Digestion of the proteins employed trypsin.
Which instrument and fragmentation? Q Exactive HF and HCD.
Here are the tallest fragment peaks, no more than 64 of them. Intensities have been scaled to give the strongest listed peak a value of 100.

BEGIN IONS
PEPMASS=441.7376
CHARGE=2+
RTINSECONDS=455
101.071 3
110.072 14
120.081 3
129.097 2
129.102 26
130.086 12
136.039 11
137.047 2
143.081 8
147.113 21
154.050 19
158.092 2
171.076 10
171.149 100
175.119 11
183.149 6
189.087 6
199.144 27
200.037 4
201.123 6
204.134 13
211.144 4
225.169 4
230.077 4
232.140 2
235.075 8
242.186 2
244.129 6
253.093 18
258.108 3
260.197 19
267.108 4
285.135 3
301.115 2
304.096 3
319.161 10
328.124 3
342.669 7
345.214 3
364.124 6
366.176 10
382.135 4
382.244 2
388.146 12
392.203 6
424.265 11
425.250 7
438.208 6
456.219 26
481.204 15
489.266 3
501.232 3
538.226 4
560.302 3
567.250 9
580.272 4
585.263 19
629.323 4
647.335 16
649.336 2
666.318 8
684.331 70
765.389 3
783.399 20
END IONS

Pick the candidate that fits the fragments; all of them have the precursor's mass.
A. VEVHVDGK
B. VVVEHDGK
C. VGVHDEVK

B. In terms of matched b and y ions, the counts are 5 for A, 10 for B and 3 for C.

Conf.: near certain
Assignments:
147.113: y1
204.134: y2
319.161: y3
456.219: y4
585.263: y5
684.331: y6
342.669: y6^2+
783.399: y7
392.203: y7^2+
199.144: b2
129.102: y1-H2O
130.086: y1-NH3
438.208: y4-H2O
567.250: y5-H2O
666.318: y6-H2O
765.389: y7-H2O
171.149: a2
253.093: int. HD
267.108: int. EH
364.124: int. EHD-H2O
366.176: int. VEH
382.135: int. EHD
481.204: int. VEHD
110.072: immonium H